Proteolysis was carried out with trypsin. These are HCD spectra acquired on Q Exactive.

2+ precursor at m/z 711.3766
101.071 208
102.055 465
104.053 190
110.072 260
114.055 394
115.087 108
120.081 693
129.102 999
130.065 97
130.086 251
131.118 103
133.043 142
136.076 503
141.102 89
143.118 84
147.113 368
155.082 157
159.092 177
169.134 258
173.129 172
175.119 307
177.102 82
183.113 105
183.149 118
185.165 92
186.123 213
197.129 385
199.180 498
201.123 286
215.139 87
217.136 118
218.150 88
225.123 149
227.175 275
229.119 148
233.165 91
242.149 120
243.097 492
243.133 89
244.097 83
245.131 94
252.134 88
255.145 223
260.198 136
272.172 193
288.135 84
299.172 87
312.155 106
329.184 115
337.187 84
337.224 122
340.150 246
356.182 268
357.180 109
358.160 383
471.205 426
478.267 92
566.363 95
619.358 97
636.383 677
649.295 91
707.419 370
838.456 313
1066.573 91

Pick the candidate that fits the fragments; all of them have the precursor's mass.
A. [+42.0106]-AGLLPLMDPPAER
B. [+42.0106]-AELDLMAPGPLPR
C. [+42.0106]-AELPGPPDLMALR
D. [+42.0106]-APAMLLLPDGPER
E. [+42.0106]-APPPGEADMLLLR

[+42.0106]-AELDLMAPGPLPR (B).

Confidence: high
Fragment matches:
636.383 → y6
243.097 → b2
102.055 → immonium E
471.205 → b4
114.055 → b1
358.160 → int(ELD)
707.419 → y7
838.456 → y8
175.119 → y1
356.182 → b3
340.150 → int(ELD-H2O)
255.145 → y2-NH3
272.172 → y2
104.053 → immonium M
619.358 → y6-NH3
1066.573 → y10
252.134 → int(PGP)